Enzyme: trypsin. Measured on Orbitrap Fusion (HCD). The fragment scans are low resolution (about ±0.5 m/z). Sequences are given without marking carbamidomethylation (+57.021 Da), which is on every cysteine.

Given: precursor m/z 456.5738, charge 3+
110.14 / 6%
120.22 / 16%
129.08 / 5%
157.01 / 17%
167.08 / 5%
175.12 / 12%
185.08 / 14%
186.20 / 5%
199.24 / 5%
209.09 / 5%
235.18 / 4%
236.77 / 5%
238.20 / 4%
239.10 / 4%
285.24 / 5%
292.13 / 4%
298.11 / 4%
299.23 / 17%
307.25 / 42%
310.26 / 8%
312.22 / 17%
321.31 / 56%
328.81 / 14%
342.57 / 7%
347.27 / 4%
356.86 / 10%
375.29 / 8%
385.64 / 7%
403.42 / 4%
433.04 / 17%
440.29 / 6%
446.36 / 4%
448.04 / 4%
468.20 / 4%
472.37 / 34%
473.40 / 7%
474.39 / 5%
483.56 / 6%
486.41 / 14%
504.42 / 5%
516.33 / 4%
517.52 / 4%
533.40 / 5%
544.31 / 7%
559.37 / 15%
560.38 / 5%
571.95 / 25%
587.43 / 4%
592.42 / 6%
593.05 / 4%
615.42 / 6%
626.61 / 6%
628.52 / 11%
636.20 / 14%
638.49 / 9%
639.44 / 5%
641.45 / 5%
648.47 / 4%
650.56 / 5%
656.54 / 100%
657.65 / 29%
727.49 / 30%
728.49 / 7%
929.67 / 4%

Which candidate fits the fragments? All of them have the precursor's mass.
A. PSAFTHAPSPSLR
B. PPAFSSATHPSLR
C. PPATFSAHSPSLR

A - PSAFTHAPSPSLR. In terms of matched b and y ions, the counts are 18 for A, 6 for B and 7 for C.

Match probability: 99%
Annotation: y6 at 656.54; b6²⁺ at 321.31; y4 at 472.37; y7 at 727.49; y6 iso1 at 657.65; b6-H2O²⁺ at 312.22; y8²⁺ at 433.04; immonium F at 120.22; y5 at 559.37; y6²⁺ at 328.81; b2 at 185.08; y12²⁺ at 636.20; y1 at 175.12; b7²⁺ at 356.86; y3 at 375.29; y7 iso1 at 728.49; y4 iso1 at 473.40; immonium H at 110.14; y11²⁺ at 592.42; b6 at 641.45; b5 at 504.42; y5 iso1 at 560.38; b2-H2O at 167.08; b3-H2O at 238.20